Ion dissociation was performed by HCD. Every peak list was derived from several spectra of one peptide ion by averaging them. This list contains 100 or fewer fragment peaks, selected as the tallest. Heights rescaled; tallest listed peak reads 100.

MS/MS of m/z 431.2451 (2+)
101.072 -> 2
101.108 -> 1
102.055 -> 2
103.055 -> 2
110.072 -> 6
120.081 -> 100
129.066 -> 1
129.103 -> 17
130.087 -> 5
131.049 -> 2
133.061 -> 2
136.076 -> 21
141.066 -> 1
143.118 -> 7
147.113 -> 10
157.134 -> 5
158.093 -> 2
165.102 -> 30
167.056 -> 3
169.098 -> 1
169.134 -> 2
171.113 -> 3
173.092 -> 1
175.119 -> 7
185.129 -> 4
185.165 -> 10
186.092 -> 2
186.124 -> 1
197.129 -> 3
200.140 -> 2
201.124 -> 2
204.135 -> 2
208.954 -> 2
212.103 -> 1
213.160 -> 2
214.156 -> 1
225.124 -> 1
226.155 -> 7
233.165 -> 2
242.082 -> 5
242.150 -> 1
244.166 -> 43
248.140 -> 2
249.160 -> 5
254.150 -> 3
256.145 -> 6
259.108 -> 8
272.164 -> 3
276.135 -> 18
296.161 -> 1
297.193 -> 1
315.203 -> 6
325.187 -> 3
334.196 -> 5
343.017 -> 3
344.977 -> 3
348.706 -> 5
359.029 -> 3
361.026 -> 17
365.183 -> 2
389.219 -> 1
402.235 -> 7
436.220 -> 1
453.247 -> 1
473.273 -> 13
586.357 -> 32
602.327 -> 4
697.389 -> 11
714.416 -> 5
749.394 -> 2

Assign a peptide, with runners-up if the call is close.
1. FQLASAPK [0.99]

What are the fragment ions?
147.113 y1 | 244.166 y2 | 315.203 y3 | 402.235 y4 | 473.273 y5 | 586.357 y6 | 714.416 y7 | 276.135 b2 | 389.219 b3 | 129.103 y1-H2O | 130.087 y1-NH3 | 226.155 y2-H2O | 297.193 y3-H2O | 348.706 y7-H2O²⁺ | 259.108 b2-NH3 | 248.140 a2 | 157.134 int. LA-CO | 169.098 int. AP | 185.129 int. LA | 214.156 int. QL-CO | 242.150 int. QL | 254.150 int. LAS-H2O | 272.164 int. LAS | 101.072 Imm-Q | 101.108 Imm-K | 120.081 Imm-F

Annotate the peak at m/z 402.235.
You are looking at y4 at m/z 402.235, which corresponds to the last 4 residues (SAPK), charge 1+.

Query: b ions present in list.
b2 and b3.

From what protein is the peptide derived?
Putative galactitol utilization operon repressor (gatR, P36930), residues 79 to 86.

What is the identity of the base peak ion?
You are looking at Imm-F at m/z 120.081, which corresponds to the immonium ion of phenylalanine.